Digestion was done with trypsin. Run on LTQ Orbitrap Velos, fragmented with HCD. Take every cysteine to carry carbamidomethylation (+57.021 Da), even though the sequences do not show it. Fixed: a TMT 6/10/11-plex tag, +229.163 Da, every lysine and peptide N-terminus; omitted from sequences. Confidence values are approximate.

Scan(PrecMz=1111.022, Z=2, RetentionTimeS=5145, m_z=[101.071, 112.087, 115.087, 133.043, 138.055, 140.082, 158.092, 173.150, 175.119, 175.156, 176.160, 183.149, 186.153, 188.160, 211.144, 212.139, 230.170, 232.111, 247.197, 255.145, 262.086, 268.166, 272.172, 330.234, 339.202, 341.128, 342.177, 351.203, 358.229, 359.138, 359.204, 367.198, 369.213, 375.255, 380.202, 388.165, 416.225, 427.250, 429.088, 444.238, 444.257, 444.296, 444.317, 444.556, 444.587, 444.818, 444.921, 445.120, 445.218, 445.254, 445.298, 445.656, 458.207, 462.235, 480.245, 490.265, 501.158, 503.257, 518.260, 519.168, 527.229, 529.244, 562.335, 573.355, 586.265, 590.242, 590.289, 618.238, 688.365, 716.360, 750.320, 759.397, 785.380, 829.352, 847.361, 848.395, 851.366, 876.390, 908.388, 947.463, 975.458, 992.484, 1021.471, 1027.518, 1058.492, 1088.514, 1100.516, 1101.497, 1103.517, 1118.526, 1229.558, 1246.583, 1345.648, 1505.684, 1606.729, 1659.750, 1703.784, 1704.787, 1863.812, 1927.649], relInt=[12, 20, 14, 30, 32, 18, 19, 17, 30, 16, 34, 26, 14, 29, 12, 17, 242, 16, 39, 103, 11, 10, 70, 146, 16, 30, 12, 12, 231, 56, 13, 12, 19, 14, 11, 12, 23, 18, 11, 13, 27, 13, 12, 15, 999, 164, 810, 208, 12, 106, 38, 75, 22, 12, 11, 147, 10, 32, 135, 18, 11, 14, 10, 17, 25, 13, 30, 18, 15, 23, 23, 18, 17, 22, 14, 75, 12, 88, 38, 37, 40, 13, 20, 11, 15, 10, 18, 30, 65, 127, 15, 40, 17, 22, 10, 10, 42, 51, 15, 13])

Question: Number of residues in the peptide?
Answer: Residue count: 18.

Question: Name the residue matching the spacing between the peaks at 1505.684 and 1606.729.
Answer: The gap equals 101.045 and corresponds to threonine (T), which has a residue mass of 101.048.

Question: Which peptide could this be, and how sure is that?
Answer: QCPTCVQPLGTCSSGSPR 99%

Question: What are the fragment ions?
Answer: Imm-Q at 101.071, Imm-R-NH3 at 112.087, Imm-C(cam) at 133.043, y1-NH3 at 158.092, y1 at 175.119, cleaved tag at 230.170, y2-NH3 at 255.145, internal PLG at 268.166, y2 at 272.172, a1 at 330.234, internal QPL at 339.202, internal CPT-H2O at 341.128, y3-NH3 at 342.177, b1 at 358.229, internal CPT at 359.138, y3 at 359.204, internal PLGT at 369.213, internal CVQ at 388.165, y4 at 416.225, internal PTCV at 458.207, a2 at 490.265, y5 at 503.257, b2 at 518.260, internal CPTC at 519.168, internal PLGTC at 529.244, internal PTCVQ at 586.265, y6 at 590.289, a4 at 688.365, b4 at 716.360, y7 at 750.320, a5 at 848.395, y8 at 851.366, b5 at 876.390, y9 at 908.388, a6 at 947.463, b6 at 975.458, y10 at 1021.471, y11-H2O at 1100.516, y11-NH3 at 1101.497, b7 at 1103.517, y11 at 1118.526, y12-NH3 at 1229.558, y12 at 1246.583, y13 at 1345.648, y14 at 1505.684, y15 at 1606.729, y16 at 1703.784, y16 isotope at 1704.787, y17 at 1863.812

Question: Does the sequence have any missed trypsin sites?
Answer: There are none.

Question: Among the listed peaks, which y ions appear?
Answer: y1, y2, y3, y4, y5, y6, y7, y8, y9, y10, y11, y12, y13, y14, y15, y16 and y17.

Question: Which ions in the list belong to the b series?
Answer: b1, b2, b4, b5, b6 and b7.

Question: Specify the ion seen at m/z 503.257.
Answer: The ion y5 accounts for m/z 503.257: the last 5 residues (SGSPR), charge 1+.